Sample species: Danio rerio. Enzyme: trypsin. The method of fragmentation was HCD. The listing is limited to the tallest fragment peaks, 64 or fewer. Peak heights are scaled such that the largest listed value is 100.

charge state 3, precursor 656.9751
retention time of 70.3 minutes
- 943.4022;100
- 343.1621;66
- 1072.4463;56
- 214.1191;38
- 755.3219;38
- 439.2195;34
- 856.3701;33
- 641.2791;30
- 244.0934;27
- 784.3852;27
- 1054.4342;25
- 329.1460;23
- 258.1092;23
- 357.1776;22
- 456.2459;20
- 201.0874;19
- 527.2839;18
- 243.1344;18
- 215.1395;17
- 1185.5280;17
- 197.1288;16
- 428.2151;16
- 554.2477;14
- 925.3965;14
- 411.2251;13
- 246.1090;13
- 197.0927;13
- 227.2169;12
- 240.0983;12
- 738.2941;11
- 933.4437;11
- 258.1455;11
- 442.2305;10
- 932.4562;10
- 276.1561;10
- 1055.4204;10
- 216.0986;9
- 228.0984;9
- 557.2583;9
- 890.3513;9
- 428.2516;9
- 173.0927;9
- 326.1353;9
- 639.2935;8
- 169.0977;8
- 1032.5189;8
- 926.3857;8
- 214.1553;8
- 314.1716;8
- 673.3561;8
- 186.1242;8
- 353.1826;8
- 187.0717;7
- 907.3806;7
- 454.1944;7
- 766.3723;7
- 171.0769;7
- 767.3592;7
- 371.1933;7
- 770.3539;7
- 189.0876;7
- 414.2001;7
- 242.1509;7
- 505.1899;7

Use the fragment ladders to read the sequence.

The precursor sits at m/z 656.9751 with charge 3+, so the neutral mass is 1967.903 Da.

From the C-terminus, the y series, with water plus one proton (19.018) as its origin:
y2 276.1561: +257.1383 = maybe E + K, or R + T; order not shown
y3 439.2195: +163.0634 = Y
y4 554.2477: +115.0282 = D
y5 641.2791: +87.0314 = S
y6 755.3219: +114.0428 = N
y7 856.3701: +101.0482 = T
y8 943.4022: +87.0321 = S
y9 1072.4463: +129.0441 = E
y10 1185.5280: +113.0817 = L/I
Last y ion to MH+: 783.38 = a stretch of undetermined residues

Start at 1.007 (a proton) and follow the b series from the N-terminus:
b2 214.1191: +213.1118 = maybe G + R, or N + V; order not shown
b3 343.1621: +129.0430 = E
b4 456.2459: +113.0838 = L/I
b5 527.2839: +71.0380 = A
b7 784.3852: +257.1013 = maybe A + W, or E + Q; order not shown

That gives [gap 213.1118]ELA[gap 257.1013]LESTNSDY[gap 257.1383]; these steps do not settle the rest. L is written for L/I.

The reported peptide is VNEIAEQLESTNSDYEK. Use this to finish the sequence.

213.1118 = VN (calculated 213.111)
257.1013 = EQ (calculated 257.101)
257.1383 = EK (calculated 257.138)
The whole peptide comes to 1967.896 Da, against 1967.903 measured.

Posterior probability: 99%
Peaks accounted for: 943.4022 = y8+; 343.1621 = b3+; 1072.4463 = y9+; 214.1191 = b2+; 755.3219 = y6+; 439.2195 = y3+; 856.3701 = y7+; 641.2791 = y5+; 244.0934 = internal-NE; 784.3852 = b7+; 1054.4342 = y9-H2O+; 329.1460 = internal-AEQ; 258.1092 = internal-EQ; 357.1776 = internal-NEI; 456.2459 = b4+; 201.0874 = internal-AE; 527.2839 = b5+; 243.1344 = internal-EI; 215.1395 = internal-EI-CO; 1185.5280 = y10+; 428.2151 = internal-NEIA; 554.2477 = y4+; 925.3965 = y8-H2O+; 197.0927 = b2-NH3+; 240.0983 = internal-EQ-H2O; 738.2941 = y6-NH3+; 258.1455 = y2-H2O+; 442.2305 = internal-IAEQ; 276.1561 = y2+; 1055.4204 = y9-NH3+; 216.0986 = internal-TN; 428.2516 = a4+; 173.0927 = internal-AE-CO; 326.1353 = b3-NH3+; 639.2935 = b6-NH3+; 214.1553 = internal-QL-CO; 314.1716 = internal-EIA; 186.1242 = a2+; 353.1826 = internal-EQL-H2O; 766.3723 = b7-H2O+; 171.0769 = internal-ST-H2O; 767.3592 = b7-NH3+; 371.1933 = internal-EQL; 189.0876 = internal-ST; 242.1509 = internal-QL